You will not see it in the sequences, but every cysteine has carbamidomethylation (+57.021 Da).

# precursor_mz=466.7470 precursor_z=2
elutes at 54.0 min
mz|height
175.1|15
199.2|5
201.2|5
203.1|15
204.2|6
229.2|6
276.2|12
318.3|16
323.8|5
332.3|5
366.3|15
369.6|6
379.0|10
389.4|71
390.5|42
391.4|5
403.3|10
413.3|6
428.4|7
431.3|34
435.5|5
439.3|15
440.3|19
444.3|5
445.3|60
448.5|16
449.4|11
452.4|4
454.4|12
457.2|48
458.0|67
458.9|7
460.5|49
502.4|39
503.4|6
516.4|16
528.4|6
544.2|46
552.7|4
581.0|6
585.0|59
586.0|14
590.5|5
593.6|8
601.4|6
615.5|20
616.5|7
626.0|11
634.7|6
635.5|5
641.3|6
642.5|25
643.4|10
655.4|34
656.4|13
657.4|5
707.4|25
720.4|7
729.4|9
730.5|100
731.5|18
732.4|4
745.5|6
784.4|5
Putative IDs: {"AMDLIGQGK": 0.99}
PTMs: none | Formula: C39H69N11O13S | Calculated monoisotopic mass: 931.4797 Da | Mass error: -0.3 ppm | Explained intensity: 43% | Backbone bonds with an ion: 6 of 8 | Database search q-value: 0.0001 | Measured neutral mass: 931.479 Da | Stretches of unproven order: A1-M2, G8-K9
Interpreted peaks: 204.2 -> y2, 332.3 -> y3, 389.4 -> y4, 502.4 -> y5, 615.5 -> y6, 730.5 -> y7, 203.1 -> b2, 318.3 -> b3, 544.2 -> b5, 601.4 -> b6, 729.4 -> b7, 175.1 -> a2, 403.3 -> a4, 431.3 -> b4 or y8^2+, 458.0 -> prec-H2O^2+, 503.4 -> y5 iso1, 616.5 -> y6 iso1, 731.5 -> y7 iso1

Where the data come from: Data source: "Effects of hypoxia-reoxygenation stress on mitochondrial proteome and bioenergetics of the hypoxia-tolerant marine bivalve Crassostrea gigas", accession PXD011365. In terms of species, the sample is from Magallana gigas. Experimental condition: material: gill mitochondria; extract: phosphoprotein-enriched mitochondrial proteins. Protein cleavage by trypsin. Fragmentation was done with CID. Fragment m/z values are accurate only to about 0.5.